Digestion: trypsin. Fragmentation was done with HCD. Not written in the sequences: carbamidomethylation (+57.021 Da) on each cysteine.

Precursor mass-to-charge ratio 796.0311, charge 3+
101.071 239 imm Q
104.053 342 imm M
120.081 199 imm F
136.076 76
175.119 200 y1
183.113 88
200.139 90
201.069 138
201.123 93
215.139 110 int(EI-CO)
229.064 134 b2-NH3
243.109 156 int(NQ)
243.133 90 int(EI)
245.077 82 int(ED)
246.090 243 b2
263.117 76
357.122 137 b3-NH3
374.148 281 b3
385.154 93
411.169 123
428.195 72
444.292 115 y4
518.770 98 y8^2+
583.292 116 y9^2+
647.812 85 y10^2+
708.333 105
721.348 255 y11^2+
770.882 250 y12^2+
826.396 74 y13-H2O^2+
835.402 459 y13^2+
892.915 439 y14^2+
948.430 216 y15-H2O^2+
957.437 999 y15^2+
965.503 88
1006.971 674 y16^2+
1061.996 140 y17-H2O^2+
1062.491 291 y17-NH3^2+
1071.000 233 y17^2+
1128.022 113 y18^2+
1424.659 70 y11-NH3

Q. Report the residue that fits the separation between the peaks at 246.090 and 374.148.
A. The gap comes to 128.058. The residue that fits is glutamine (Q), residue mass 128.059.

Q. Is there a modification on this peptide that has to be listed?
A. No reportable modification.

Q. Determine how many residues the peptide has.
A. Peptide length = 19 residues.

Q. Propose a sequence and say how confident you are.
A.
- MNQVEDEVFEEFCREIGVR (99%)

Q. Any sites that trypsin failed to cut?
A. Missed after R14; count 1.

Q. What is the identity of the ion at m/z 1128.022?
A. m/z 1128.022 represents y18^2+, namely the last 18 residues (NQVEDEVFEEFCREIGVR), charge 2+.

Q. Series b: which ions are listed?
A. b2 and b3.